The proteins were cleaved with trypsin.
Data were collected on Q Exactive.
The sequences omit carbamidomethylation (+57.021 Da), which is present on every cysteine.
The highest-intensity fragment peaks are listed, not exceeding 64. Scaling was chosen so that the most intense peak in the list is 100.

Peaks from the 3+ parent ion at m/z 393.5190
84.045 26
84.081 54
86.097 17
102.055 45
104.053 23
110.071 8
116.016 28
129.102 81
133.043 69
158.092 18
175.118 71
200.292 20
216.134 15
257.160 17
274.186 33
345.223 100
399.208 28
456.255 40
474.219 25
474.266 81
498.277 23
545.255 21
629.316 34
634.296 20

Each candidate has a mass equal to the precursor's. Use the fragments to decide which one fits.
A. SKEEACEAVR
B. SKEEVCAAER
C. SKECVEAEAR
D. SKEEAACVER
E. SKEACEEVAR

Answer: A

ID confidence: 99%
Fragment matches: 175.12 is y1; 274.19 is y2; 345.22 is y3; 474.27 is y4; 634.30 is y5; 216.13 is b2; 474.22 is b4; 545.26 is b5; 158.09 is y1-NH3; 257.16 is y2-NH3; 456.26 is y4-H2O; 84.05 is imm E-H2O; 84.08 is imm K-NH3; 102.06 is imm E; 133.04 is imm C(cam)